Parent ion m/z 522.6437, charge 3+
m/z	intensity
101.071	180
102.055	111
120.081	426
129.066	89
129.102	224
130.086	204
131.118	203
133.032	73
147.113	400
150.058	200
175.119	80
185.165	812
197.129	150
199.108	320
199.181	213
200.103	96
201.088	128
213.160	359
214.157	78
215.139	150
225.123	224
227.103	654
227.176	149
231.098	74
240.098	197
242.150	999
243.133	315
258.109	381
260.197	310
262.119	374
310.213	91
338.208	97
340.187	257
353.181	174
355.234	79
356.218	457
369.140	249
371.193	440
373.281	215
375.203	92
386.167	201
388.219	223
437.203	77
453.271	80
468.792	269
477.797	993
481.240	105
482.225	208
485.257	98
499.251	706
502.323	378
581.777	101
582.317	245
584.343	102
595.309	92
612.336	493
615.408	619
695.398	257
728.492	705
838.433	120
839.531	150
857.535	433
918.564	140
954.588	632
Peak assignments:
- y1 +K, 147.11
- y2 +I, 260.20
- y3 +I, 373.28
- y4 +E, 502.32
- y5 +L, 615.41
- y6 +L, 728.49
- y7 +E, 857.54
- y8 +P, 954.59
- y8^2, 477.80
- b2 +LQ, 242.15
- b3 +E, 371.19
- b4 +Q, 499.25
- b5 +L, 612.34
- b7 +PE, 838.43
- y1-H2O, 129.10
- y1-NH3, 130.09
- y7-H2O, 839.53
- y8-H2O^2, 468.79
- b2-NH3, 225.12
- b3-H2O, 353.18
- b4-H2O, 481.24
- b4-NH3, 482.23
- b5-NH3, 595.31
- a2, 214.16
- a5, 584.34
- int PE-CO, 199.11
- int LL-CO, 199.18
- int EL-CO, 215.14
- int PE, 227.10
- int LL, 227.18
- int QE-H2O, 240.10
- int EL, 243.13
- int QE, 258.11
- int ELL-H2O, 338.21
- int LPE, 340.19
- int ELL, 356.22
- int QEQ, 386.17
- int LPEL, 453.27
- int ELLE, 485.26
- int PELLE, 582.32
- int PELLEI, 695.40
- immonium Q, 101.07
- immonium E, 102.06
Ranked matches:
- LQEQLPELLEIIK (prob. 0.99)
Precursor mass error: +1.1 ppm; Matched intensity: 77%; Bonds covered: 11 of 12; Source protein: Conserved oligomeric Golgi complex subunit 2 (COG2, Q14746); Location: 523-535; Observed mass: 1564.909 Da; Residues whose order the peaks leave open: L1-Q2

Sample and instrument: The sample was taken from Homo sapiens. Experimental condition: material: colorectal tissue, microdissected cells (FFPE); clinical group: cancer. The digesting enzyme was trypsin. The fragmentation method was HCD.